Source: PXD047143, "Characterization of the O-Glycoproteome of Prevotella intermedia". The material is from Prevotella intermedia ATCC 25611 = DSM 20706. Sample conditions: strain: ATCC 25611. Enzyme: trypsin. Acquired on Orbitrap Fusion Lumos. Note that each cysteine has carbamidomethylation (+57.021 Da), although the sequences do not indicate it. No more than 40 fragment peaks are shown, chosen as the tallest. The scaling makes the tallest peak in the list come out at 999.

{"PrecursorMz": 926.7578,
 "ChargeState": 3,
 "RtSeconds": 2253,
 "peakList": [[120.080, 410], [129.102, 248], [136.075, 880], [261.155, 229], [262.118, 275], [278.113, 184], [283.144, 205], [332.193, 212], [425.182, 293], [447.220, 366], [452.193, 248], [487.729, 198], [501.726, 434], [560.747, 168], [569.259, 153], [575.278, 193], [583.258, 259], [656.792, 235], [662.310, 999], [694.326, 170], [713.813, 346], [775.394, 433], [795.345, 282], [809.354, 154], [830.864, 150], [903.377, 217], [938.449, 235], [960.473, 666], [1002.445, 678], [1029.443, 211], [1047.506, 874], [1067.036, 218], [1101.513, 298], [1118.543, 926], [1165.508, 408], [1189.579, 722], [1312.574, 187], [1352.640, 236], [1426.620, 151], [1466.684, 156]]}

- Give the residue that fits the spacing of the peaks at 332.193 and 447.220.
  With a residue mass of 115.027, aspartate (D) matches the gap of 115.027.

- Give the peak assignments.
  261.155 (y2 +NK); 332.193 (y3 +A); 447.220 (y4 +D); 575.278 (y5 +Q); 662.310 (y6 +S); 775.394 (y7 +I); 960.473 (y9 +GQ); 1047.506 (y10 +S); 1118.543 (y11 +A); 1189.579 (y12 +A); 1352.640 (y13 +Y); 1466.684 (y14 +N); 938.449 (y17++ +VYF); 903.377 (b7); 452.193 (b7++); 1002.445 (b8 +V); 501.726 (b8++); 1165.508 (b9 +Y); 583.258 (b9++); 1312.574 (b10 +F); 656.792 (b10++); 1426.620 (b11 +N); 713.813 (b11++); 795.345 (b12++ +Y); 830.864 (b13++ +A); 129.102 (y1-H2O); 1101.513 (y11-NH3); 262.118 (int FN); 278.113 (int NY); 425.182 (int YFN); 120.080 (Imm-F); 136.075 (Imm-Y)

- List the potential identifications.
  KHNDM(ox)FNVYFNYAASGQISQDANK
Match confidence: 99%

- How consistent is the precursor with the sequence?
  +0.4 ppm, based on a calculated m/z of 926.7574.